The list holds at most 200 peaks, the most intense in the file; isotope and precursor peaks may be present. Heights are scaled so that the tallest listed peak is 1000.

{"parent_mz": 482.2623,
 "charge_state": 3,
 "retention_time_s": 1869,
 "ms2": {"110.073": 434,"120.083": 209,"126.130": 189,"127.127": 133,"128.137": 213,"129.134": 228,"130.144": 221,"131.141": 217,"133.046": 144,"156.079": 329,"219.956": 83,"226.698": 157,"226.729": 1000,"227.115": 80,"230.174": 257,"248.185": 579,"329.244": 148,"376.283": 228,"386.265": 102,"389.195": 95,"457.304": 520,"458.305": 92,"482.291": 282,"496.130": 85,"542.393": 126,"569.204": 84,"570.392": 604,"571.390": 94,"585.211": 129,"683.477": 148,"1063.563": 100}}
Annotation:
156.079,y1 +H
227.115,y2 +A
329.244,b1 +(+229.16)-V
386.265,b2 +G
457.304,b3 +A
570.392,b4 +L
683.477,b5 +L
585.211,y5-CH4SO
542.393,a4
110.073,immonium H
133.046,immonium C(cam)
230.174,intact tag
126.130,reporter
127.127,reporter
128.137,reporter
129.134,reporter
130.144,reporter
131.141,reporter
458.305,b3+i
571.390,b4+i
Best hit: (+229.16)-VGALLLC(+57.02)DM(+15.99)AH - 0.99
PTMs: a TMT 6/10/11-plex tag on the N-terminus, carbamidomethylation on C7 and oxidation on M9
Molecular formula: C59[13C]4H106N15[15N]O18S2
Theoretical neutral mass: 1443.7417 Da
Matched intensity: 60%
Bonds covered: 7 of 10
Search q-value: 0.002
Peptide ends: one end was not made by the enzyme

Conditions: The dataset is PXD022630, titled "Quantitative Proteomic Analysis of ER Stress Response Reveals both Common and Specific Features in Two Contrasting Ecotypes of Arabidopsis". Origin (species): Arabidopsis thaliana. Conditions of this sample: material: whole seedlings. The peptides come from proteins digested with trypsin. How were the spectra acquired? On Q Exactive, using HCD.